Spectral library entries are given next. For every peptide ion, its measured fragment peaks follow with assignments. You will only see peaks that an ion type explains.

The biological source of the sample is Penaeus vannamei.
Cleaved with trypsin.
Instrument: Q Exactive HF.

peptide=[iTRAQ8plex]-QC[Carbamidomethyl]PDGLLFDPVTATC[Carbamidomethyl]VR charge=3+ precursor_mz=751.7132
175.119 293 y1
305.208 480 intact tag
433.264 406 b1
593.295 352 b2
606.298 165 y5
707.349 538 y6
806.402 212 y7
862.397 482 b5
903.473 999 y8
947.483 155 a6
975.483 535 b6
1018.491 196 y9
1088.558 201 b7
1165.568 187 y10
How sure: 99%

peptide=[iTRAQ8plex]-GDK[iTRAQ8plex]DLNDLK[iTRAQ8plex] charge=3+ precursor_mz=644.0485
305.211 506 intact tag
362.232 233 b1
451.316 917 y1
477.257 870 b2
512.795 999 b4 2+
564.398 594 y2
626.355 313 b6 2+
679.428 132 y3
683.871 965 b7 2+
727.445 200 y7 2+
740.410 117 b8 2+
906.552 232 y5
1024.578 124 b4
How sure: 99%

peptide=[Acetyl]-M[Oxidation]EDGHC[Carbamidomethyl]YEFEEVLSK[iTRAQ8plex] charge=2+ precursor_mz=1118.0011
110.071 999 H immonium
190.053 265 b1
451.315 752 y1
538.348 686 y2
564.203 371 b5-CH4SO
600.208 322 a5
628.205 339 b5
651.432 460 y3
724.234 343 b6-CH4SO
750.506 230 y4
760.237 128 a6
788.228 211 b6
879.541 183 y5
887.293 172 b7-CH4SO
1008.577 149 y6
1016.335 270 b8-CH4SO
1080.332 177 b8
1085.998 255 parent-CH4SO 2+
1155.648 244 y7
1284.690 141 y8
1447.748 177 y9
1607.779 150 y10
How sure: 99%

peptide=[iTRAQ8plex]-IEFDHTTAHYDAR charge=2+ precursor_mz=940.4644
110.071 138 H immonium
175.119 245 y1
229.127 44 y2-NH3
246.156 999 y2
361.180 73 y3
390.299 111 a1
418.295 475 b1
519.335 48 a2
524.239 54 y4
547.338 253 b2
661.304 101 y5
694.408 93 b3
732.337 81 y6
809.434 295 b4
833.395 85 y7
931.468 86 parent-H2O 2+
931.957 103 parent-NH3 2+
934.429 105 y8
946.477 74 b5
1053.467 47 y9-H2O
1054.467 58 y9-NH3
1071.496 457 y9
1186.532 81 y10
1333.585 121 y11
1462.638 212 y12
1634.762 100 b11
How sure: 99%